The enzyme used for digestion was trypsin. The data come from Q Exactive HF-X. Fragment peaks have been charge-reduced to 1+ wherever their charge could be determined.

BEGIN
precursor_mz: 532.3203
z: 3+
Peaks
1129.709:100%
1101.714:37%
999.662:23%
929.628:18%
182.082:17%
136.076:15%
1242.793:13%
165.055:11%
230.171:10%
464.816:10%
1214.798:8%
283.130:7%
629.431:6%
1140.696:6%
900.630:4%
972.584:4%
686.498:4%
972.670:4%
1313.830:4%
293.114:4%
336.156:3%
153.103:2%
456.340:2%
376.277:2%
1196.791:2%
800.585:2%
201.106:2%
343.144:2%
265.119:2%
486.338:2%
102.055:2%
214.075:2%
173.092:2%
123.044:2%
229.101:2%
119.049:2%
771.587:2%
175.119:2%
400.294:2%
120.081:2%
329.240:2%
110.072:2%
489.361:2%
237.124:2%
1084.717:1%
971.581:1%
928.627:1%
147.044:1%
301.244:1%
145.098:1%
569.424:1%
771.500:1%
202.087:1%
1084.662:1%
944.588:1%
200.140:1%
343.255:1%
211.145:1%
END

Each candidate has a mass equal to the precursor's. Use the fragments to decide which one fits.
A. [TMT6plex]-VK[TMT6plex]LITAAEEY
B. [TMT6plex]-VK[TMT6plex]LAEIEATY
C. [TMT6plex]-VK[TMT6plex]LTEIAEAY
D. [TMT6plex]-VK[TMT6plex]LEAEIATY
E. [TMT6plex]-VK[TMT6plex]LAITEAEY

[TMT6plex]-VK[TMT6plex]LEAEIATY, candidate D. Compare the matched b and y ions: 4 for A, 6 for B, 5 for C, 8 for D and 4 for E.

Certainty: 0.99
Marked peaks: imm. E = 102.06, imm. Y = 136.08, y1 = 182.08, tag ion = 230.17, y2-H2O = 265.12, y2 = 283.13, a1 = 301.24, b1 = 329.24, y3-H2O = 336.16, b3 2+ = 400.29, b4 2+ = 464.82, b2 = 686.50, a3 = 771.59, a4 = 900.63, b4 = 928.63, b5 = 999.66